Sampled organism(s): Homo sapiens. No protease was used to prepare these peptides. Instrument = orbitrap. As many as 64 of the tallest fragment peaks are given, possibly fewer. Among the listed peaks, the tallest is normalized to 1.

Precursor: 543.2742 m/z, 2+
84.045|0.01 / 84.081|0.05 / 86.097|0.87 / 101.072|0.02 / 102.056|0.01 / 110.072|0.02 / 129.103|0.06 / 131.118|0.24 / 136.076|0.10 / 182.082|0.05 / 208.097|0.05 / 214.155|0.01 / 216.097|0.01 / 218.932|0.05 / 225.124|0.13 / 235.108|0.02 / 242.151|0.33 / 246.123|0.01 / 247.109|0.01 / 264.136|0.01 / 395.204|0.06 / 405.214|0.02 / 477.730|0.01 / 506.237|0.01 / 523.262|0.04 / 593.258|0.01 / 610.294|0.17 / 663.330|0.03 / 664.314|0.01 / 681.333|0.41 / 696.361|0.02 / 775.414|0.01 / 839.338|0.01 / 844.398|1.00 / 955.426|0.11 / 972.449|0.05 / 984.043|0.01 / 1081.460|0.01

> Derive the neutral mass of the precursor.
1084.534 Da, which is the difference m/z − 1.00728 multiplied by 2.

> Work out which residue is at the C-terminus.
Y, that is, tyrosine.

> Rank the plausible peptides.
{"IQYASQGRY": "firm, 99%"}

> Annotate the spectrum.
84.045 = Q-NH3 immonium | 86.097 = L/I immonium | 101.072 = Q immonium | 136.076 = Y immonium | 182.082 = y1 | 214.155 = a2 | 216.097 = SQ internal | 225.124 = b2-NH3 | 235.108 = YA internal | 242.151 = b2 | 395.204 = y3 | 405.214 = b3 | 477.730 = y8-H2O++ | 506.237 = y4-NH3 | 523.262 = y4 | 610.294 = y5 | 681.333 = y6 | 844.398 = y7 | 955.426 = y8-NH3 | 972.449 = y8

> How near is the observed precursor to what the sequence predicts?
The error is +3.4 ppm, given a calculated m/z of 543.2724.

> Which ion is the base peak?
m/z 844.398 = y7; the last 7 residues (YASQGRY), charge 1+.

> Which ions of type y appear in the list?
y1, y3, y4, y5, y6, y7 and y8.